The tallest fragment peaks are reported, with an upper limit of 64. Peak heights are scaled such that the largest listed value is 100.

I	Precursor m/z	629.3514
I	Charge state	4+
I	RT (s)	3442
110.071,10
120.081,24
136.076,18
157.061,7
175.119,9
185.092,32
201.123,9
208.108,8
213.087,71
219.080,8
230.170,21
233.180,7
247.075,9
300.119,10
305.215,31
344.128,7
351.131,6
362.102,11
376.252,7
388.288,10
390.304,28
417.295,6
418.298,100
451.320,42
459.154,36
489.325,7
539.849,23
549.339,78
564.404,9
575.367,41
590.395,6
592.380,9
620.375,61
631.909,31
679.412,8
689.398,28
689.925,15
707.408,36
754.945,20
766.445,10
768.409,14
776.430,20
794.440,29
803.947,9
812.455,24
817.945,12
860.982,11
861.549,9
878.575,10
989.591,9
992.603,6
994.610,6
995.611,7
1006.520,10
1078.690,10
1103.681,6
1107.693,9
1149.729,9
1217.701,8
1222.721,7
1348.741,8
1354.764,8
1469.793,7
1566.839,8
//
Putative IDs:
1. [TMTpro]-IMASSPDMDLATVSALRK[TMTpro] [99%]
Modified residues: a TMTpro tag on the N-terminus and a TMTpro tag on K18 | Formula: C96[13C]14H190N24[15N]4O33S2 | Mass error: -3.1 ppm | Matched intensity: 76% | Cleavages seen: 13 of 17 | From protein: Pyrroline-5-carboxylate reductase 1, mitochondrial (PYCR1, P32322) | Location: 30-47 | Precursor neutral mass: 2513.376 Da | Order not fixed by the main ion series: M8-D9, S14-R17
Explained peaks:
185.092: int SP
201.123: int TV
213.087: int PD
219.080: int DM-CO
247.075: int DM
300.119: int SPD
305.215: intact tag
344.128: int PDM
362.102: int DMD
390.304: a1
418.298: b1
451.320: y1
459.154: int PDMD
489.325: y6(2+)
539.849: y7(2+)
549.339: b2
575.367: y8(2+)
590.395: y2-NH3
592.380: a3
620.375: b3
631.909: y9(2+)
679.412: a4
689.398: b4-H2O
707.408: b4
754.945: y11(2+)
766.445: a5
776.430: b5-H2O
794.440: b5
803.947: y12-NH3(2+)
812.455: y12(2+)
860.982: y13(2+)
861.549: y5-NH3
878.575: y5
1006.520: b7
1078.690: y7
1149.729: y8

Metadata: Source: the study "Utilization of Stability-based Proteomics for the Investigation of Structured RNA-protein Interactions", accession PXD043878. Organism of origin: Homo sapiens. The sample: strain: LNCaP; material: nuclear lysate. Cleavage enzyme: trypsin. The fragmentation method was HCD, and the measurements were made on Orbitrap Exploris 480.